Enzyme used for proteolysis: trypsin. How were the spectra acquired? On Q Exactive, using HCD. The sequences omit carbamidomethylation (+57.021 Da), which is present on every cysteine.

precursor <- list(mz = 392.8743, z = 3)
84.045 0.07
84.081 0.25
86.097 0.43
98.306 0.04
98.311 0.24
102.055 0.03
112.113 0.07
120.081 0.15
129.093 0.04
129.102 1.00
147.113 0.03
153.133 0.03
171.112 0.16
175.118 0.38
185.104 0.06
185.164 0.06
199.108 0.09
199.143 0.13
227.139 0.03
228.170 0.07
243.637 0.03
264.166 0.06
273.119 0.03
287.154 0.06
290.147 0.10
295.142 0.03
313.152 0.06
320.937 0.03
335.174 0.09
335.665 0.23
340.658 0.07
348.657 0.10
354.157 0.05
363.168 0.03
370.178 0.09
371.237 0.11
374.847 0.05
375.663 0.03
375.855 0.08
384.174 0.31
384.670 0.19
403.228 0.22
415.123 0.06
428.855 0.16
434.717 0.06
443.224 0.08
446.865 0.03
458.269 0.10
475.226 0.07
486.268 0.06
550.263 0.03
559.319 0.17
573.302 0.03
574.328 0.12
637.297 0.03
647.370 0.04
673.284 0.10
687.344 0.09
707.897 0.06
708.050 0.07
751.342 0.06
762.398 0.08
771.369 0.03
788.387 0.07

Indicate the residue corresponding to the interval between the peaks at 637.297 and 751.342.
The gap comes to 114.045. The residue that fits is asparagine (N), residue mass 114.043.

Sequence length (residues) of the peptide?
10 amino acid residues.

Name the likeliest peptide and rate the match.
- VKPTNSM[Oxidation]IDR (confidence 0.99)

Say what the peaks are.
86.097  immonium L/I
175.118  y1
84.081  immonium K-NH3
403.228  y3
290.147  y2
687.344  y6-CH4SO
443.224  y8-CH4SO++
788.387  y7-CH4SO
475.226  y8++
228.170  b2
751.342  y6
313.152  PTN internal
486.268  y4-CH4SO
573.302  y5-CH4SO
550.263  y4
637.297  y5
273.119  y2-NH3
295.142  PTN-H2O internal

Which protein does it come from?
Neural cell adhesion molecule L1 (L1cam, P11627), residues 228 to 237 (other genes whose proteins hold it: 1).

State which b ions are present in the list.
b2.